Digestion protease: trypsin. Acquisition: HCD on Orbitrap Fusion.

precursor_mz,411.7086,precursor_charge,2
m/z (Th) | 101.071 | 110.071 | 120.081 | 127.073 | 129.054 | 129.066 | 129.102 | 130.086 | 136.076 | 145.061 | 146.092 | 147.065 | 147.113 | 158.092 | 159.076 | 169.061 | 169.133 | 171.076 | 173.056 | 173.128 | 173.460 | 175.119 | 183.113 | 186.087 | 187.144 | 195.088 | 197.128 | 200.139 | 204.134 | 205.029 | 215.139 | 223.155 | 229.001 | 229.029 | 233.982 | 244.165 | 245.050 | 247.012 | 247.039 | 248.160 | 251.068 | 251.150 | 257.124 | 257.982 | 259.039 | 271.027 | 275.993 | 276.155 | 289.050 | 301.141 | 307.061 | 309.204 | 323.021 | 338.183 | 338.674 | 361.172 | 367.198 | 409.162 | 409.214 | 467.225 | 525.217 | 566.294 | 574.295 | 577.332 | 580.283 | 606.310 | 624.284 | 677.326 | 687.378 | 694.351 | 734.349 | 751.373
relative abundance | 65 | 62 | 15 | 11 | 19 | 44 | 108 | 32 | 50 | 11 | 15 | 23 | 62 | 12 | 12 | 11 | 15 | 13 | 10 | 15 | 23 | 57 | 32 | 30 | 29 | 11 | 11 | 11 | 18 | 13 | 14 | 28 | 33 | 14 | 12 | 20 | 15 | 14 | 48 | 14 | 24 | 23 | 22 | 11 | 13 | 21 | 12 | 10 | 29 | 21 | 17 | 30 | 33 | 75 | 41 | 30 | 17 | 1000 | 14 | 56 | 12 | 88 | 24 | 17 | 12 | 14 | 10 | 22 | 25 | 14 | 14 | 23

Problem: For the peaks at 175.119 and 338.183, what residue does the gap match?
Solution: The gap comes to 163.064. The residue that fits is tyrosine (Y), residue mass 163.063.

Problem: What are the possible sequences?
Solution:
1) AGQVEYR | 0.99

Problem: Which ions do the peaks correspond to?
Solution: a2 (101.071); b2 (129.066); Y immonium (136.076); y1-NH3 (158.092); y1 (175.119); b3 (257.124); y2 (338.183); y5-H2O++ (338.674); y3 (467.225); y4 (566.294); y5-NH3 (677.326); y5 (694.351); y6-NH3 (734.349); y6 (751.373)

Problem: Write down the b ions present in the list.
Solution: b2 and b3.

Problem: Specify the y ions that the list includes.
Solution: y1, y2, y3, y4, y5 and y6.

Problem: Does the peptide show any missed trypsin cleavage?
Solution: Zero.

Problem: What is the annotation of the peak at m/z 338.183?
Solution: The ion at m/z 338.183 is y2, corresponding to the last 2 residues (YR), charge 1+.